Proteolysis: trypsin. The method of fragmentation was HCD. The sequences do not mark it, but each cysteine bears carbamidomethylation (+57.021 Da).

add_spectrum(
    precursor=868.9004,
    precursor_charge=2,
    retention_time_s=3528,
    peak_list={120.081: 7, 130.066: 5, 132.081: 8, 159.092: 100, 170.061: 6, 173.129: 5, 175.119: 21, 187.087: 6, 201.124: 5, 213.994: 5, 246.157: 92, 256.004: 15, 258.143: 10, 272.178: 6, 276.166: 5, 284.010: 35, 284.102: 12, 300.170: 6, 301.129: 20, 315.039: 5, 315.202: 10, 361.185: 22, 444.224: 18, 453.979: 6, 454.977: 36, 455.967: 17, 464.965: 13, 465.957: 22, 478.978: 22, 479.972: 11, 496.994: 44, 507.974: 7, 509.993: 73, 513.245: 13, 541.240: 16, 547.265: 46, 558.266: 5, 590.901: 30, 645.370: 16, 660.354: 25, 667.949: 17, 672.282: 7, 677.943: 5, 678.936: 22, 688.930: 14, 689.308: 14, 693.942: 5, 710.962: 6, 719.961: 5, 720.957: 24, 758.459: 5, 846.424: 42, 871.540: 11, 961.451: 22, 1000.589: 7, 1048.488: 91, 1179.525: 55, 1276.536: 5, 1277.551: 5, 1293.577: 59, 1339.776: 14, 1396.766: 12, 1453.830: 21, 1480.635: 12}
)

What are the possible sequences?
SGLWNMSDWIWDAR [99%]

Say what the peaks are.
- imm W, 159.092
- y2, 246.157
- y8, 1048.488
- y10, 1293.577
- y9, 1179.525
- y4, 547.265
- y6, 846.424
- y5, 660.354
- y3, 361.185
- y7, 961.451
- y1, 175.119
- int(WN), 301.129
- b4, 444.224
- b5-NH3, 541.240
- b6, 689.308
- b3, 258.143
- b6-NH3, 672.282
- int(LW), 300.170
- int(LW-CO), 272.178
- b5, 558.266
- y10-NH3, 1276.536

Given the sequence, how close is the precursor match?
By calculation the m/z is 868.8961, which means an error of +4.9 ppm.

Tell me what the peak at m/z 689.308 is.
m/z: 689.308 | Ion: b6 | Description: the first 6 residues (SGLWNM), charge 1+

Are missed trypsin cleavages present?
Missed sites: 0.